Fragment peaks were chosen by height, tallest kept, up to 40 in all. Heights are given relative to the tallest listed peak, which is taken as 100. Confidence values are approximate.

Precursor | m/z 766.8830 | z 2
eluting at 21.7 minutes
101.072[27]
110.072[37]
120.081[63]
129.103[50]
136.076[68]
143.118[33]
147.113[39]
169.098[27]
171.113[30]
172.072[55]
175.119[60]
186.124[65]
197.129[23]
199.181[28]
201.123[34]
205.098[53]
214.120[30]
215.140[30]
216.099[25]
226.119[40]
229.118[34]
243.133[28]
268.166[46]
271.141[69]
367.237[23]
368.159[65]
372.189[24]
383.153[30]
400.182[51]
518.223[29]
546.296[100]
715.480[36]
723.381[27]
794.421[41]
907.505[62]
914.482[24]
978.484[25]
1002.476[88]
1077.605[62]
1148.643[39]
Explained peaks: 147.113 -> y1 +K; 1002.476 -> y9; 214.120 -> b2 +NV; 129.103 -> y1-H2O; 186.124 -> a2; 101.072 -> imm(Q); 120.081 -> imm(F)
Sequence: NVFGLPQSDDLAEK
Certainty: weak
Also possible: none

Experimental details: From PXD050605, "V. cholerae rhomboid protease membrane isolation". The sample analysed here came from Vibrio cholerae O1 biovar El Tor str. N16961. Membrane fractions of Vibrio cholerae wild type, a glpG deletion mutant and an rssP insertion mutant were compared by label-free proteomics. The aim was to find proteins that need the rhomboid proteases GlpG or RssP for membrane localization. Protein cleavage by trypsin. Instrument | Orbitrap Fusion Lumos.